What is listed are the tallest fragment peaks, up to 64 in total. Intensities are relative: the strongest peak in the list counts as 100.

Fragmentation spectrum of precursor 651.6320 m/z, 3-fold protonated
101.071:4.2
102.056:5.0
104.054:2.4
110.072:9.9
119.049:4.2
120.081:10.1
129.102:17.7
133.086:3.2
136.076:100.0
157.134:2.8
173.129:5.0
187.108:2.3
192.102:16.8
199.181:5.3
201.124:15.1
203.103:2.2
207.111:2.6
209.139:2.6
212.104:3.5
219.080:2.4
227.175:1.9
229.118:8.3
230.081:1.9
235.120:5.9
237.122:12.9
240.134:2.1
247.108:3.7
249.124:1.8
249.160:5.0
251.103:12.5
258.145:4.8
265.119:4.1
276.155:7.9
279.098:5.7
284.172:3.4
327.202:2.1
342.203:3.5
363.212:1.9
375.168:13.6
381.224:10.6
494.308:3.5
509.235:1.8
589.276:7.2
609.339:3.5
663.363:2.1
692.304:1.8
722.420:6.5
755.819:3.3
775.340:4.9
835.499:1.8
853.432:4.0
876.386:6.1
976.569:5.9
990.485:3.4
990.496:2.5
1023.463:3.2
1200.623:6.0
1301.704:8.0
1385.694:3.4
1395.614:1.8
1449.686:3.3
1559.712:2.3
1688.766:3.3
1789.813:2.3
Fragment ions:
y2+ +EK	276.155
y7+	853.432
y8+ +H	990.485
y10+ +PL	1200.623
y13+ +DDE	1559.712
y14+ +E	1688.766
y15+ +T	1789.813
b2+ +YT	265.119
y1-H2O+	129.102
y2-H2O+	258.145
b2-H2O+	247.108
a2+	237.122
imm. E	102.056
imm. H	110.072
imm. Y	136.076
Best hit: YTEDDEPLHATE(+14.02)YVEK
ID confidence: 35%

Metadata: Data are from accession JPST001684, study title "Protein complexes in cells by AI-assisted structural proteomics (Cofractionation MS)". Sample source (organism): Bacillus subtilis subsp. subtilis str. 168. Digestion was done with trypsin. Source instrument: Q Exactive.